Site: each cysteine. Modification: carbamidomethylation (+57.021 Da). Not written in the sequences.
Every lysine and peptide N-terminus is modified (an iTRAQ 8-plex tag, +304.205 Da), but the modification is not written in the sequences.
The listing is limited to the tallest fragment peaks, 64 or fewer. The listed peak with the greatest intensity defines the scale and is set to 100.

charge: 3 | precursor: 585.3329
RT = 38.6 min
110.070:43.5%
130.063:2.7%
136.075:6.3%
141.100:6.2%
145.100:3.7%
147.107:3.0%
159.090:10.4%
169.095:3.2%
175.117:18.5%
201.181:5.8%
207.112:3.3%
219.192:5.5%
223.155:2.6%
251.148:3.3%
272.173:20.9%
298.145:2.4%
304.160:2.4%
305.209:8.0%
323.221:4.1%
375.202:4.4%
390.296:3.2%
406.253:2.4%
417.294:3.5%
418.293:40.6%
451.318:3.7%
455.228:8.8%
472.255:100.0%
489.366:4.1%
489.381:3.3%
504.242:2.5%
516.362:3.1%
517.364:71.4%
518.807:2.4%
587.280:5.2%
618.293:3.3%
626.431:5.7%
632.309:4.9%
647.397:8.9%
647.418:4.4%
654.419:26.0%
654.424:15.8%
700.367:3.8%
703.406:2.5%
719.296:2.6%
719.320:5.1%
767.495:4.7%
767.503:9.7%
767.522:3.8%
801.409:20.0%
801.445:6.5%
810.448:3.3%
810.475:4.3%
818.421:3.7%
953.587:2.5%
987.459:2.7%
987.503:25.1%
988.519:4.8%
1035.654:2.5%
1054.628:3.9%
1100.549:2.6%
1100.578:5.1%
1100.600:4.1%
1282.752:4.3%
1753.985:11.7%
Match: LVHLWTLDPAER
Match probability: 99%
PTMs: only the fixed ones
Calculated monoisotopic mass: 1752.9830 Da
Explained intensity: 69%
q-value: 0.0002
Order not fixed by the main ion series: none
Ion assignments:
Imm-H	110.070
Imm-W	159.090
int(PA)	169.095
y1	175.117
int(HL-CO)	223.155
int(HL)	251.148
y2	304.160
y3	375.202
a1	390.296
b1	418.293
y4-NH3	455.228
y4	472.255
a2	489.366
b2	517.364
b6-H2O^2+	518.807
y5	587.280
a3	626.431
b3	654.424
y6	700.367
b4	767.503
y7	801.409
b5	953.587
y8	987.503
b6	1054.628
y9	1100.578
b8	1282.752
precursor	1753.985

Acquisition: The material is from Arachis hypogaea. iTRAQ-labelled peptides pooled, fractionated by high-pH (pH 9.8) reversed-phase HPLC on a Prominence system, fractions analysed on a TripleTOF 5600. The sample: run type: fraction series; material: shell; extract: high-pH reversed-phase peptide fraction; itraq channels: mixed treatment conditions. Proteins were digested with trypsin. Instrument: TripleTOF 5600.